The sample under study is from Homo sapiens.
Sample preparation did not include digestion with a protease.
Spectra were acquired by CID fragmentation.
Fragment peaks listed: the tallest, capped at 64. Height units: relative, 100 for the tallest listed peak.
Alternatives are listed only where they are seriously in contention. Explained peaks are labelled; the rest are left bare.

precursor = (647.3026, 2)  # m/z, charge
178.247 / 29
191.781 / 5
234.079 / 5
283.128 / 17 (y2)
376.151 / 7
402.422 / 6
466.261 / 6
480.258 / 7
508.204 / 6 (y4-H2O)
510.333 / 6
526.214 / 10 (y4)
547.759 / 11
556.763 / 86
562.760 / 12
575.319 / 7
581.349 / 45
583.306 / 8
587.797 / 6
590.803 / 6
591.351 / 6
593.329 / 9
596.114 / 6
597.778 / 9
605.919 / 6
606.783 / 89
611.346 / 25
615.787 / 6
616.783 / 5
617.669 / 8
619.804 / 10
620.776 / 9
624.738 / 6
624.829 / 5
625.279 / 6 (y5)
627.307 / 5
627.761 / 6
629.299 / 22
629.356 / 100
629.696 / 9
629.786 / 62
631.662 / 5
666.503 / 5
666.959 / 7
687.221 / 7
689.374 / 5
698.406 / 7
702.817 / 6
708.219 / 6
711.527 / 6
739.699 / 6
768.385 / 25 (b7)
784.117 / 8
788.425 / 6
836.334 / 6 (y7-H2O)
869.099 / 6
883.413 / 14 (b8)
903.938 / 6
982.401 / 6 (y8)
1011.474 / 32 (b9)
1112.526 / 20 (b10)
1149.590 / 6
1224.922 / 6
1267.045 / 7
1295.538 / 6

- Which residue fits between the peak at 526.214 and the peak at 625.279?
  The residue mass of valine (V) is 99.068, which matches the gap of 99.065.

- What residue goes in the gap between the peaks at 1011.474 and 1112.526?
  The interval measures 101.052 and matches threonine (T), residue mass 101.048.

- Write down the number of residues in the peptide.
  Residue count: 11.

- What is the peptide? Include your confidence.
  TPIQDNVDQTY
Match confidence: very strong, 99%

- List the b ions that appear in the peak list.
  b7, b8, b9 and b10.

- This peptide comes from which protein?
  Germinal center-associated signaling and motility protein (GCSAM, Q8N6F7), residues 70 to 80.

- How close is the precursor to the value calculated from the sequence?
  The calculated value is m/z 647.3015, and the resulting error is +1.7 ppm.